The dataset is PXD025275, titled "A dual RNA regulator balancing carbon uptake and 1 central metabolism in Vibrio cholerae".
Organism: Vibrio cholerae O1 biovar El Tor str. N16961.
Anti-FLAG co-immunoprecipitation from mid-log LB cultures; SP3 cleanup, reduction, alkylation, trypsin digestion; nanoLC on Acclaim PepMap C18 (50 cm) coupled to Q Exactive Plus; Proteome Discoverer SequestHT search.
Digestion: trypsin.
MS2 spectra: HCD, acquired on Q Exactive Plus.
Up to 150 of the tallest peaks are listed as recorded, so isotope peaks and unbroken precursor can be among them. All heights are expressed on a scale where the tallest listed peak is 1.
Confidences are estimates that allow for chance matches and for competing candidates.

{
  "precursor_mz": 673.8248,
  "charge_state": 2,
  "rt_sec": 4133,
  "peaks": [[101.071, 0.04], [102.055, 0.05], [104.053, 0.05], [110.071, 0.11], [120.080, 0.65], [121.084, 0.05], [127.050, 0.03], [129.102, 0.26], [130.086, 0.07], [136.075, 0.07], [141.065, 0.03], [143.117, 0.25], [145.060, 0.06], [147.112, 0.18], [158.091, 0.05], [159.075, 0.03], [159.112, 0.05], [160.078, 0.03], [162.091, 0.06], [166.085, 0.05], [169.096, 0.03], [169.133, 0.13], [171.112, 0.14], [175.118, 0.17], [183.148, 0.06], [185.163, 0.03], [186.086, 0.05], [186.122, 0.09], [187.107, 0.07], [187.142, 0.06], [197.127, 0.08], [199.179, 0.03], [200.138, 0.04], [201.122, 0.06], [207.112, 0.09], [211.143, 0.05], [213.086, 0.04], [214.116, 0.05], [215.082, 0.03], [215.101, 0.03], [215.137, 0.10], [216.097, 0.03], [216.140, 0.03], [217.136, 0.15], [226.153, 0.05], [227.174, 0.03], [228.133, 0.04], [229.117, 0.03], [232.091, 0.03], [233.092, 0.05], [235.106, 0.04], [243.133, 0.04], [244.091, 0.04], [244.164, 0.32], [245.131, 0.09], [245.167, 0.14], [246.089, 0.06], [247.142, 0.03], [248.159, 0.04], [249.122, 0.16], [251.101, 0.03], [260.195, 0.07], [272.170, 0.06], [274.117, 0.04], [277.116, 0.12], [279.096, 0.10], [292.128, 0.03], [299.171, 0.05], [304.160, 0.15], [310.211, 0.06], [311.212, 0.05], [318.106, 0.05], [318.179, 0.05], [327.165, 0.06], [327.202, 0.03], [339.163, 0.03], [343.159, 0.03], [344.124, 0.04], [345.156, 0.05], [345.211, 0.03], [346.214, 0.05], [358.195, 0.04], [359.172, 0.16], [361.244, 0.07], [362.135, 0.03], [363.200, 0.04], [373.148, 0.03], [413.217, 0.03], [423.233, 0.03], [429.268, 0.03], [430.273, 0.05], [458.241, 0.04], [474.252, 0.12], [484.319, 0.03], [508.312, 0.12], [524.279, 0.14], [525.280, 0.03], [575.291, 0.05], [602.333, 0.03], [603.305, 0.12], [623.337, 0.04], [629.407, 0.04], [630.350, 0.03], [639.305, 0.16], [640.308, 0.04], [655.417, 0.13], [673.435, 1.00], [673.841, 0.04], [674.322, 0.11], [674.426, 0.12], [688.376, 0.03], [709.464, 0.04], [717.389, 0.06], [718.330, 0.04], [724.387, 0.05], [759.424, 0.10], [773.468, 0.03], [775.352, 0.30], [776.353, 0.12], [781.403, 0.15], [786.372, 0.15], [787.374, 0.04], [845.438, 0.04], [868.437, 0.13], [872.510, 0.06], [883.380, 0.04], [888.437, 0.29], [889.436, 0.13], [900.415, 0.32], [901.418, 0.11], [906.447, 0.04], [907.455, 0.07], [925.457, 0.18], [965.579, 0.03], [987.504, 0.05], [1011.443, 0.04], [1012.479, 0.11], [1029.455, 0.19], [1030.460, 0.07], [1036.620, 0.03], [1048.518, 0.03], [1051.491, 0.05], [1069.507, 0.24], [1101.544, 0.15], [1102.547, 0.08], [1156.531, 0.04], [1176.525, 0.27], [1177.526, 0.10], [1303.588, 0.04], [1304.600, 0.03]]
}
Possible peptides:
1. AVFENFDTFTR (firm)
Mods: none; Theoretical neutral mass: 1345.6303 Da; Share of listed intensity explained: 24%; Cleavages seen: 8 of 10; Source protein: Immunogenic protein (VC_0430, Q9KUT5); Observed mass: 1345.635 Da
Peaks accounted for: 175.118 -> y1+ +R; 423.233 -> y3+ +FT; 524.279 -> y4+ +T; 639.305 -> y5+ +D; 786.372 -> y6+ +F; 900.415 -> y7+ +N; 1029.455 -> y8+ +E; 1176.525 -> y9+ +F; 171.112 -> b2+ +AV; 318.179 -> b3+ +F; 158.091 -> y1-NH3+; 883.380 -> y7-NH3+; 1011.443 -> y8-H2O+; 143.117 -> a2+; 102.055 -> imm E; 120.080 -> imm F; 121.084 -> imm F M+1; 525.280 -> y4+ M+1; 640.308 -> y5+ M+1; 787.374 -> y6+ M+1; 901.418 -> y7+ M+1; 1030.460 -> y8+ M+1; 1177.526 -> y9+ M+1